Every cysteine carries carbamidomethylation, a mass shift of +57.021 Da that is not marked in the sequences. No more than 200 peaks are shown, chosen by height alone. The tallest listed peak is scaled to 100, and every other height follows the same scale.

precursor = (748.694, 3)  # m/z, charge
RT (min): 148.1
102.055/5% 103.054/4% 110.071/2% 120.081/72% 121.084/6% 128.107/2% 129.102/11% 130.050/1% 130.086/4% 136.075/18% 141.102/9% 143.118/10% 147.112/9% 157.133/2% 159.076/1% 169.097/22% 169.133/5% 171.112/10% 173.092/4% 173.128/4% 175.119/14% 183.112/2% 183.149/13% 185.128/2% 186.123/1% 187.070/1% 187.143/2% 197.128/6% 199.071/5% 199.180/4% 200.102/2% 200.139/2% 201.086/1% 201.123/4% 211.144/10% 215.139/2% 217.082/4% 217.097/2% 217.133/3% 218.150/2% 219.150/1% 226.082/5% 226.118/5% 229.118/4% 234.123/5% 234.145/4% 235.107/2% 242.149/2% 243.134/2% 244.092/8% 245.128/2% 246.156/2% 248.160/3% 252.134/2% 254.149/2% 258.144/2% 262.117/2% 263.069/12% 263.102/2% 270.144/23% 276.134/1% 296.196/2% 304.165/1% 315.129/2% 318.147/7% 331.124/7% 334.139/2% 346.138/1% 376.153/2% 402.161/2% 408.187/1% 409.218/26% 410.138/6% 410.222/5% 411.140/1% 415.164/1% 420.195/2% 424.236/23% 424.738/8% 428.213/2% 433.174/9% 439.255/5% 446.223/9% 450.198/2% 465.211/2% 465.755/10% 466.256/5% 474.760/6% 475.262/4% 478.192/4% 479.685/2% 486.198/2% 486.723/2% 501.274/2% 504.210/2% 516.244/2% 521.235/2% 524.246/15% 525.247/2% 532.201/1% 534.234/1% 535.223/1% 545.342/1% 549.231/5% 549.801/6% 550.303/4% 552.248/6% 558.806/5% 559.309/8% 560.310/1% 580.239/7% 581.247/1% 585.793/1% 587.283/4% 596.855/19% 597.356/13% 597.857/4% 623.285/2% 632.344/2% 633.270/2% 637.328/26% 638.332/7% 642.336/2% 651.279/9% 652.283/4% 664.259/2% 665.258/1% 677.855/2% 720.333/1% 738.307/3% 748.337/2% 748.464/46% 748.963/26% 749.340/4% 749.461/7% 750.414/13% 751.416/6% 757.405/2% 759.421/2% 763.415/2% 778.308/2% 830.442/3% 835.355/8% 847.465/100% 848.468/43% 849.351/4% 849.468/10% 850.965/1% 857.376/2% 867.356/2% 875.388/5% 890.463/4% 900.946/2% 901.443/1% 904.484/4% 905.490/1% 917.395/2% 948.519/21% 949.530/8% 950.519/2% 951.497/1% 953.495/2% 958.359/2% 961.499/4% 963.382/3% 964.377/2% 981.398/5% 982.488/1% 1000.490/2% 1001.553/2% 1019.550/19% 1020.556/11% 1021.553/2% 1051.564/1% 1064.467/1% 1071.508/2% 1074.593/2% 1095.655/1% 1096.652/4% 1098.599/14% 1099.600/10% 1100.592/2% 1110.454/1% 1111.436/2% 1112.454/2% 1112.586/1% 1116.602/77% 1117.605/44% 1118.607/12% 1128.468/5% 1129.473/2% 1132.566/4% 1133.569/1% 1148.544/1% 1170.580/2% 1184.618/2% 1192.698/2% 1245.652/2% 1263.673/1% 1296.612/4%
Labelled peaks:
102.055 immonium E
120.081 immonium F
121.084 immonium F M+1
136.075 immonium Y
143.118 a2
171.112 b2
173.092 int. AE-28
175.119 y1
183.149 int. PL-28
201.086 int. AE
201.123 int. LD-28
211.144 int. PL
217.133 int. FP-28
226.082 int. EN-18
229.118 int. LD
234.123 int. NF-28
235.107 int. YA
244.092 int. EN
245.128 int. FP
246.156 y2
254.149 b3-64
262.117 int. NF
263.069 int. M(+15.99)D
263.102 int. DF
315.129 int. AEN
318.147 b3
334.139 int. DFA
376.153 int. LM(+15.99)D
409.218 y3
410.138 int. M(+15.99)DF
410.222 y3 M+1
411.140 int. M(+15.99)DF M+1
415.164 b4-18
424.236 y7^2
424.738 y7^2 M+1
433.174 b4
439.255 int. PLLD
465.755 y8-18^2
466.256 y8-18^2 M+1
474.760 y8^2
475.262 y8^2 M+1
516.244 b5-64
524.246 y4
525.247 y4 M+1
552.248 a5
580.239 b5
581.247 b5 M+1
587.283 b6-64
623.285 a6
633.270 b6-18
637.328 y5
638.332 y5 M+1
651.279 b6
652.283 b6 M+1
750.414 y6
751.416 y6 M+1
830.442 y7-17
847.465 y7
848.468 y7 M+1
849.468 y7 M+2
948.519 y8
949.530 y8 M+1
Top hit: GLM(+15.99)DFAAENFPSTPLLDYAR
ID confidence: 99%
PTMs: oxidation on M3; Bond coverage: 13 of 19; Residues the ladder does not order: G1-L2, A7-S12

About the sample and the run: Conditions of this sample: organism: microbial mat metagenome (Epsilon- and Gammaproteobacteria); material: filamentous microbial biofilm; setting: shallow-water marine gas vent, about 3 m depth; extract: total protein, Laemmli buffer and urea, in-gel trypsin digest; method: label-free nanoLC-MS/MS, C18, Q Exactive HF, data-dependent acquisition. Protease for the digest: trypsin.